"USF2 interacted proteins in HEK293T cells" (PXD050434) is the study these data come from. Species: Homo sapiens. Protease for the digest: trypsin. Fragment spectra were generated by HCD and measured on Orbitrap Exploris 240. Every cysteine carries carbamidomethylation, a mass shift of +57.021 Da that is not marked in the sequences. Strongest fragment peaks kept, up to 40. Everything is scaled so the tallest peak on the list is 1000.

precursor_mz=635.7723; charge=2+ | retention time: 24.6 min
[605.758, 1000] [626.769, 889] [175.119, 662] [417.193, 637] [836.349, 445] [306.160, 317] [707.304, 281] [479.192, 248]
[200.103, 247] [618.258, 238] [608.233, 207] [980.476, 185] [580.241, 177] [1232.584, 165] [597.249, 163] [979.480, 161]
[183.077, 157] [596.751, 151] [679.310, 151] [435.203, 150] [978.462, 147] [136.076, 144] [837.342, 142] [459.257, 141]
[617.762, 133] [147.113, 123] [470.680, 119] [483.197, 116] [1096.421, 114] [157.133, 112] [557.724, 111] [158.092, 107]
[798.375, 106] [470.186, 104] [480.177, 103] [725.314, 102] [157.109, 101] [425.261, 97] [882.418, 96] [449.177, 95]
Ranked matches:
- ALEQQVEEMR plus a calcium ion in place of two protons (+37.947 Da), site not determined: probable, 90%
Taxon: Homo sapiens
Neutral mass: 1269.530 Da
Explained peaks:
| m/z | ion |
|---|---|
| 626.769 | precursor-18^2 |
| 175.119 | y1 |
| 417.193 | y3-18 |
| 836.349 | b7 |
| 306.160 | y2 |
| 707.304 | b6 |
| 608.233 | b5 |
| 580.241 | a5 |
| 679.310 | a6 |
| 435.203 | y3 |
| 1096.421 | b9 |
| 157.133 | a2 |
| 158.092 | y1-17 |
| 480.177 | b4 |
| 157.109 | y1-18 |